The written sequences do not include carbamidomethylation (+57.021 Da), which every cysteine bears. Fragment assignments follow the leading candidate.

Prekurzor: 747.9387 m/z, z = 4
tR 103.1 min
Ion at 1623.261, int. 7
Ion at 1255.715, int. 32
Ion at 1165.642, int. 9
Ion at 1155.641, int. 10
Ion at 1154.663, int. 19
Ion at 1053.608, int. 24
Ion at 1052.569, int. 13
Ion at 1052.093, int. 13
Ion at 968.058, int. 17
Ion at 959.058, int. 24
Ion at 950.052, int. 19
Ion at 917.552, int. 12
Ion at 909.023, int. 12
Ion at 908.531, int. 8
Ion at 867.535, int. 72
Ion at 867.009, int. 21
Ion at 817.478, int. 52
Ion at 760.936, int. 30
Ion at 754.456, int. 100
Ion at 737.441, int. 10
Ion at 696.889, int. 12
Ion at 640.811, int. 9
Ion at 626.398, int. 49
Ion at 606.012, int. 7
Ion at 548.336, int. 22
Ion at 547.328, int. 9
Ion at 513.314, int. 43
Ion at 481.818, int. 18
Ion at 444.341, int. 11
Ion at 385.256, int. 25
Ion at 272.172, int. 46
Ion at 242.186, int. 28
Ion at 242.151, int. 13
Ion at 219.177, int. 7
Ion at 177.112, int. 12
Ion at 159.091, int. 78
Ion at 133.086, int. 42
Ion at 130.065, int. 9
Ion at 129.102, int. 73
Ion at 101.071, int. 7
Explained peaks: 272.172 [y2], 385.256 [y3], 513.314 [y4], 626.398 [y5], 754.456 [y6], 867.535 [y7], 1053.608 [y8], 1154.663 [y9], 1255.715 [y10], 242.186 [b2], 760.936 [b13²⁺], 817.478 [b14²⁺], 867.009 [b15²⁺], 968.058 [b17²⁺], 908.531 [b16-H2O²⁺], 909.023 [b16-NH3²⁺], 959.058 [b17-H2O²⁺], 1052.093 [b18-H2O²⁺], 242.151 [int QL], 101.071 [immonium Q], 159.091 [immonium W]
ID: LKPEIKDVIEQLNLVTTWLQLQIPR as its M+1 isotope, probability 0.90
Theoretical neutral mass: 2986.7219 Da
Backbone bonds with an ion: 12 of 24
Stretches of unproven order: L1-K2, P3-N13, P24-R25

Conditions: organism=Homo sapiens. The proteins had been digested by trypsin. The fragments were produced by HCD.